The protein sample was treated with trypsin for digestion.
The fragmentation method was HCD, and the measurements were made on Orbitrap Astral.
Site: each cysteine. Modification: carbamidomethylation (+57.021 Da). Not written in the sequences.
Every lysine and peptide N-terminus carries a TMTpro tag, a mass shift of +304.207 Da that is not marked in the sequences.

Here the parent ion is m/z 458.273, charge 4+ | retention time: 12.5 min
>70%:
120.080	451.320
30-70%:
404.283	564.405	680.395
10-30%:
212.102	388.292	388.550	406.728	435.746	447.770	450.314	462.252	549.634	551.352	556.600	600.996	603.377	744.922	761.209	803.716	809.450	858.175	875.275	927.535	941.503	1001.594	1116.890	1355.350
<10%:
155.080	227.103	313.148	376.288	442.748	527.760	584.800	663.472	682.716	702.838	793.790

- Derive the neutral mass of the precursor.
  1829.063 Da, where the mass equals 4 times (m/z − 1.00728).

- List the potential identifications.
  VFEFGGPEVLK (99%)

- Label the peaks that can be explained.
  {"y1": 451.320, "imm. F": 120.080, "b3": 680.395, "y2": 564.405, "b1": 404.283, "b6": 941.503, "b2": 551.352, "GGP internal": 212.102, "b4-18": 809.450, "a1": 376.288, "y3": 663.472, "GP internal": 155.080, "PE internal": 227.103}

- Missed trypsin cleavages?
  The peptide contains none.